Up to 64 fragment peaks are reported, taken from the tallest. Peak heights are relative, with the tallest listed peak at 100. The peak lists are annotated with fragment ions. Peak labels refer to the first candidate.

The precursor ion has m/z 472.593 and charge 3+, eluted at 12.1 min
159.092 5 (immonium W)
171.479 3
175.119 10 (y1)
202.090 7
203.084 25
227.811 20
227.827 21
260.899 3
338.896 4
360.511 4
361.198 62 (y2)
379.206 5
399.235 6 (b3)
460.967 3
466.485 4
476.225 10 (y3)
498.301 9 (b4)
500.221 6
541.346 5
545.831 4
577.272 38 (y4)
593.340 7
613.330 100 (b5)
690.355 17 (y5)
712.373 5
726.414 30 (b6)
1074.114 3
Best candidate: RELVDIITDWR [confident, 99%]
Theoretical neutral mass: 1414.7569 Da
Backbone bonds with an ion: 8 of 10
Precursor neutral mass: 1414.757 Da
Order not shown by the fragments: R1-L3

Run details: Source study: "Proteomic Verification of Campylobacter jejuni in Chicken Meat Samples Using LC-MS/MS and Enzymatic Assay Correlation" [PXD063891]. Sample details: material: bacterial colonies isolated from retail chicken meat; medium: selective agar, microaerobic, 37 °C; extract: whole-cell lysate, in-gel trypsin digest. enzyme=trypsin. Acquisition was done on Orbitrap Exploris 240.